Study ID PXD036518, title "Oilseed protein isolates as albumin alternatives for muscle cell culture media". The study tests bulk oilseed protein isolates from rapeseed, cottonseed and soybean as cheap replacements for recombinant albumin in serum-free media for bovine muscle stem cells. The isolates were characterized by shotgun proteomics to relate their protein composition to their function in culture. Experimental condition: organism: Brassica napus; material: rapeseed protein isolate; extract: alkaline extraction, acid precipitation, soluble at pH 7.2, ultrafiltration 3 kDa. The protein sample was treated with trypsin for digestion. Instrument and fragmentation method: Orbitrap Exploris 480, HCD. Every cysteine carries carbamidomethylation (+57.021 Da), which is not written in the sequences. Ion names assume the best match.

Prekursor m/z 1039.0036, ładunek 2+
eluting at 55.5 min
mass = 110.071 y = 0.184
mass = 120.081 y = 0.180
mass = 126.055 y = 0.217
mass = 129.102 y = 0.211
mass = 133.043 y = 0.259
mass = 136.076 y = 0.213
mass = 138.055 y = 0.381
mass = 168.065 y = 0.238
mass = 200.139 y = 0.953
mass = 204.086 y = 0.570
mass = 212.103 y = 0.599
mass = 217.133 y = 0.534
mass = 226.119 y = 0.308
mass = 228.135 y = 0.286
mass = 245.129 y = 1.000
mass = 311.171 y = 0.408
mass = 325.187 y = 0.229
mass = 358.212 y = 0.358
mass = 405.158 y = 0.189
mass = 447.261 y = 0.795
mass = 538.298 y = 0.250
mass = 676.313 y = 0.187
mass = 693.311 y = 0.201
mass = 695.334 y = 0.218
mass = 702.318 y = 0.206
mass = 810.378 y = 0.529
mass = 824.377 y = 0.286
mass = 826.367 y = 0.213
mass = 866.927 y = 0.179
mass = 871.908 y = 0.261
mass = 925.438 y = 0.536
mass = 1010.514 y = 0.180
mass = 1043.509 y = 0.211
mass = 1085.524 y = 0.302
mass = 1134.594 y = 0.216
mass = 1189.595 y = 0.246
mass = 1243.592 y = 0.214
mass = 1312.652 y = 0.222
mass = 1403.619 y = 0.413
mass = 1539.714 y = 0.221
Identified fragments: 447.26 y4+, 1134.59 y10+, 1539.71 y13+ +CNM, 925.44 y16++ +PNV, 228.14 b2+ +NL, 325.19 b3+ +P, 538.30 b5+ +NV, 1312.65 b11+, 200.14 a2+, 311.17 int(PNV), 358.21 int(PFI), 405.16 int(CPF), 120.08 imm(F), 133.04 imm(C(cam))
Proposed peptide: NLPNVCNMKQIGTCPFIA [fairly confident]
Elemental formula: C89H145N25O26S3 | Monoisotopic mass: 2075.9955 Da | Precursor mass error: -1.4 ppm | Matched intensity: 38% | Cleavages seen: 6 of 17 | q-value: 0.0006 | Residues the ladder does not order: N1-L2, N4-V5, C6-M8, K9-I11, G12-C14, P15-A18